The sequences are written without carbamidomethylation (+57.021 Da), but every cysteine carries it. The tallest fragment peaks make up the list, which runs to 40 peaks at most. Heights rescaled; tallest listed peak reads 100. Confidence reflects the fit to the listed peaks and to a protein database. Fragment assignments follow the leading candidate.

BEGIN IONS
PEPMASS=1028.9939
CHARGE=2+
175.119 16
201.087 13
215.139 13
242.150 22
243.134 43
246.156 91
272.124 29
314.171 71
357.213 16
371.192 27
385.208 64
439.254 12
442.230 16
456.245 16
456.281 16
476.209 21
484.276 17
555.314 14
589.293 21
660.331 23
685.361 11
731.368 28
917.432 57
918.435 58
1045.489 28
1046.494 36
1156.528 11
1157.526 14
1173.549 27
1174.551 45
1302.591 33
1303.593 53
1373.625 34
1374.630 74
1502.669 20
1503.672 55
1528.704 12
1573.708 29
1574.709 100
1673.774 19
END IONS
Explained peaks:
y2	246.16
b3	314.17
b4	385.21
y9 isotope	918.44
y9	917.43
b2	243.13
y10 isotope	1046.49
y13	1373.63
y12	1302.59
internal-EAA	272.12
y15	1573.71
y7	731.37
y10	1045.49
internal-EAAV	371.19
y11	1173.55
y6	660.33
internal-AAV	242.15
y5	589.29
y4	476.21
y14	1502.67
b5	484.28
a4	357.21
a5	456.28
y1	175.12
b6	555.31
y11-NH3 isotope	1157.53
internal-EA	201.09
a2	215.14
y11-NH3	1156.53
Call: LEAAVAEAEQQGEAALS(+27.99)DAR (confidence 90%)
Elemental formula: C84H137N25O35
Calculated mass: 2055.9709 Da
Error: +1.1 ppm
Intensity explained: 68%
Backbone bonds with an ion: 16 of 19
From protein: Keratin, type II cuticular Hb5 (KRT85, P78386)
Location: 363-382
Organism: Homo sapiens
Neutral mass: 2055.973 Da

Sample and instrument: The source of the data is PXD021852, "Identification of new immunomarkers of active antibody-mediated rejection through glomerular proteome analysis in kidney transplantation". Source organism: Homo sapiens. Sample details: material: laser-microdissected glomeruli from FFPE kidney allograft biopsy. Digestion enzyme: trypsin. For these measurements the instrument was Orbitrap Fusion Lumos.